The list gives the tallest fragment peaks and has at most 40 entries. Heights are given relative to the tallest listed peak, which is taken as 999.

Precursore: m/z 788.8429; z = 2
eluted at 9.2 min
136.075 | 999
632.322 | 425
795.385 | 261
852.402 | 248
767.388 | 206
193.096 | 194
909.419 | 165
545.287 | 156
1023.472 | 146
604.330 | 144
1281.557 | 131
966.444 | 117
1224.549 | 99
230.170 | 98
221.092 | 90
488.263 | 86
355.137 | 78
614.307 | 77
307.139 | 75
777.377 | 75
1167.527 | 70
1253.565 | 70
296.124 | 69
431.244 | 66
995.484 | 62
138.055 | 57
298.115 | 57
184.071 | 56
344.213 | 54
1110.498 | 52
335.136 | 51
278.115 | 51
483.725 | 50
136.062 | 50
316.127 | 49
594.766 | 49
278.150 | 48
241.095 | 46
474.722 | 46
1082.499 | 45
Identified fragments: y3 (296.124) | b2 (344.213) | b3 (431.244) | b4 (488.263) | b5 (545.287) | b6 (632.322) | b7 (795.385) | b8 (852.402) | b9 (909.419) | b10 (966.444) | b11 (1023.472) | b12 (1110.498) | b13 (1167.527) | b14 (1224.549) | b15 (1281.557) | y3-H2O (278.115) | y4-H2O (335.136) | b6-H2O (614.307) | b7-H2O (777.377) | a7 (767.388) | a12 (1082.499) | a15 (1253.565) | int. YG-CO (193.096) | int. YG (221.092) | imm. Y (136.075) | whole tag (230.170)
Leading candidate: [TMT6plex]-GGSGGSYGGGGSGGGYGG
Probability correct: 0.99
Modifications: a TMT 6/10/11-plex tag on the N-terminus | Formula: C61[13C]4H94N19[15N]O26 | Precursor error: -2.5 ppm | Bond coverage: 14 of 17 | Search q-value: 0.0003 | Species: Homo sapiens | Measured neutral mass: 1575.671 Da | Cleavage: one end was not made by the enzyme | Order taken from the database: G1-G2, Y16-G18

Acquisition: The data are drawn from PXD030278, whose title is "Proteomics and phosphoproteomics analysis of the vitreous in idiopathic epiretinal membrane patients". Sample from Homo sapiens. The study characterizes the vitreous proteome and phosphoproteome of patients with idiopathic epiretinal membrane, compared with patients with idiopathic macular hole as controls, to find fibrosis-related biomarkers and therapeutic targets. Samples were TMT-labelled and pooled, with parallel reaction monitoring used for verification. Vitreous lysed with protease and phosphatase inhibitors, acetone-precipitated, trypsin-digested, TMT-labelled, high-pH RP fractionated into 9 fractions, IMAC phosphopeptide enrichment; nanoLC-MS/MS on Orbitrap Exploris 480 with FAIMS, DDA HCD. The sample: material: vitreous humor. The enzyme used for digestion was trypsin. Data were collected with HCD fragmentation on Orbitrap Exploris 480.